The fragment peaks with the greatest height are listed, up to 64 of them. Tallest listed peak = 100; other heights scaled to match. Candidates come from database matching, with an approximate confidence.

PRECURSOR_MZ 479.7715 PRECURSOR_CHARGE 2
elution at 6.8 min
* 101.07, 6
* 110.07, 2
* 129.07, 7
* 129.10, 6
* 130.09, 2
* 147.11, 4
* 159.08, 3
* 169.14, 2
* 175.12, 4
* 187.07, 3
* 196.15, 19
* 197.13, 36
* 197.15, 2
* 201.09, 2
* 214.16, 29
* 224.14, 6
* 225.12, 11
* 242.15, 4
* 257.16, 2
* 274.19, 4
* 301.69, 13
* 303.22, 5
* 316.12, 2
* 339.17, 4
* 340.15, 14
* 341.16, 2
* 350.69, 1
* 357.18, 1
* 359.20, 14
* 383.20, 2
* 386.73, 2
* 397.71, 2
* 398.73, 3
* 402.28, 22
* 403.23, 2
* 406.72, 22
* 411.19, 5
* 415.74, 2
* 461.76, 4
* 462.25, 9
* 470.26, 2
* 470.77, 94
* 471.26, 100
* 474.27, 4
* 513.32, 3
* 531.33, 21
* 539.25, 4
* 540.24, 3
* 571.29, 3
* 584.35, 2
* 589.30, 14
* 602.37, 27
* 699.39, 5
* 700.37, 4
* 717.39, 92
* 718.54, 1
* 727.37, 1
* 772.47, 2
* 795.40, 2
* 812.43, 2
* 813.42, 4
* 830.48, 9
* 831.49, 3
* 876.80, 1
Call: QIDAEVRK (prob. 99%)
Mods: none
Calculated mass: 957.5243 Da
Precursor error: +4.3 ppm
Bonds covered: 7 of 7
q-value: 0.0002
Observed mass: 957.528 Da
Order not fixed by the main ion series: none
Fragment assignments: 101.07 [a1], 129.10 [y1-H2O], 130.09 [y1-NH3], 147.11 [y1], 159.08 [internal-DA-CO], 187.07 [internal-DA], 201.09 [internal-AE], 214.16 [a2], 224.14 [b2-H2O], 225.12 [b2-NH3], 242.15 [b2], 257.16 [y4-H2O^2], 301.69 [y5^2], 303.22 [y2], 316.12 [internal-DAE], 339.17 [b3-H2O], 340.15 [b3-NH3], 357.18 [b3], 359.20 [y6^2], 402.28 [y3], 406.72 [b7^2], 411.19 [b4-NH3], 470.77 [precursor-H2O^2], 471.26 [precursor-NH3^2], 513.32 [y4-H2O], 531.33 [y4], 539.25 [b5-H2O], 584.35 [y5-H2O], 602.37 [y5], 699.39 [y6-H2O], 700.37 [y6-NH3], 717.39 [y6], 795.40 [b7-NH3], 812.43 [b7], 830.48 [y7]

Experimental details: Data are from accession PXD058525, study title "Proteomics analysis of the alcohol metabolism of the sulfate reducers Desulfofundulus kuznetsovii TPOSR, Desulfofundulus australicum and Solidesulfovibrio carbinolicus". Sample details: material: cells; genotype: wild type; treatment: electron donor: ethanol; dose: 20 mM; medium: sulfate basal medium with cobalt and vitamin B12; time: mid-exponential phase. Protein digestion was performed with trypsin. MS instrument: Orbitrap Exploris 480 | fragmentation: HCD.